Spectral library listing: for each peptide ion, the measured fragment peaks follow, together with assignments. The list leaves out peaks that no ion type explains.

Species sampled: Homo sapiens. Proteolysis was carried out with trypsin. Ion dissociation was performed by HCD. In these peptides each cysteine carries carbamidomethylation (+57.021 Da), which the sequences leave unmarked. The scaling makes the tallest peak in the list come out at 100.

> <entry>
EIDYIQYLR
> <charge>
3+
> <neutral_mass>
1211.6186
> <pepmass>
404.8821
(136.076 100) [Imm-Y]
(451.267 45) [y3]
(579.324 33) [y4]
(562.298 33) [y4-NH3]
(175.119 30) [y1]
(340.152 22) [b3-H2O]
(358.160 15) [b3]
(225.124 14) [b2-H2O]
(288.202 13) [y2]
(215.140 12) [a2]
(101.071 9) [Imm-Q]
(102.055 7) [a1]
(158.093 4) [y1-NH3]
(243.133 4) [b2]
(503.209 3) [b4-H2O]
(271.177 2) [y2-NH3]
(112.087 2) [Imm-R-NH3]
END
ID confidence: 99%

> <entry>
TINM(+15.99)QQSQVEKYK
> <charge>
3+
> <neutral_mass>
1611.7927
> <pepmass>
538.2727
(187.145 100) [a2]
(699.840 63) [y11^2+]
(667.840 24) [y11-CH4SO^2+]
(691.330 17) [y11-NH3^2+]
(136.076 17) [Imm-Y]
(215.140 15) [b2]
(881.476 12) [y7]
(129.103 12) [y1-H2O]
(666.381 10) [y5]
(262.087 10) [internal NM(+15.99)]
(642.818 9) [y10^2+]
(567.317 9) [y4]
(310.178 9) [y2]
(1137.587 6) [y9]
(438.271 6) [y3]
(756.386 6) [y12^2+]
(147.113 6) [y1]
(1009.533 5) [y8]
(610.817 5) [y10-CH4SO^2+]
(560.790 4) [y9-NH3^2+]
(390.145 4) [internal NM(+15.99)Q]
(794.438 4) [y6]
(130.087 4) [y1-NH3]
(1120.572 2) [y9-NH3]
(518.205 2) [internal NM(+15.99)QQ]
(228.135 2) [internal IN]
(496.270 2) [y8-H2O^2+]
(992.512 2) [y8-NH3]
(292.167 2) [y2-H2O]
(569.302 2) [y9^2+]
(329.183 2) [b3]
(441.239 2) [y7^2+]
(777.413 1) [y6-NH3]
END
ID confidence: 99%

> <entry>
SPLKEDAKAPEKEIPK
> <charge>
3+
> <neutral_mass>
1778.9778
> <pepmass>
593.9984
(129.102 100) [y1-H2O]
(244.165 97) [y2]
(840.480 56) [y7]
(420.744 49) [y7^2+]
(597.323 47) [internal PEKEI]
(157.097 36) [a2]
(484.238 27) [internal PEKE]
(185.092 26) [b2]
(226.155 22) [y2-H2O]
(147.113 21) [y1]
(470.758 21) [b9^2+]
(670.339 20) [b6]
(741.376 19) [b7]
(355.197 19) [internal PEK]
(911.517 19) [y8]
(461.753 17) [b9-H2O^2+]
(298.175 16) [b3]
(357.248 14) [y3]
(741.911 13) [y13^2+]
(768.917 12) [b14^2+]
(712.878 11) [b13^2+ 13C]
(227.102 11) [internal PE]
(798.450 11) [y14^2+]
(677.861 11) [y12^2+]
(565.322 10) [y15^3+ 13C]
(614.385 9) [y5]
(743.424 9) [y6]
(922.489 9) [b9-H2O]
(426.270 8) [b4]
(242.186 8) [internal LK]
(940.500 8) [b9]
(564.986 8) [y15^3+]
(555.312 8) [b5]
(435.239 8) [b8^2+]
(444.207 7) [internal KEDA]
(280.165 7) [b3-H2O]
(712.373 7) [b13^2+]
(199.108 7) [internal PE-CO]
(339.239 7) [y3-H2O]
(537.302 6) [b5-H2O]
(426.232 6) [b8-H2O^2+]
(587.993 6) [prec-H2O^3+]
(703.867 6) [b13-NH3^2+]
(456.263 5) [y8^2+]
(130.086 5) [y1-NH3]
(668.851 5) [y12-H2O^2+]
(200.139 5) [internal AK]
(703.368 5) [b13-H2O^2+]
(373.170 5) [internal KED]
(411.738 4) [y7-H2O^2+]
(555.831 4) [y10^2+]
(694.370 4) [internal PEKEIP]
(468.282 4) [y4-H2O]
END
ID confidence: 99%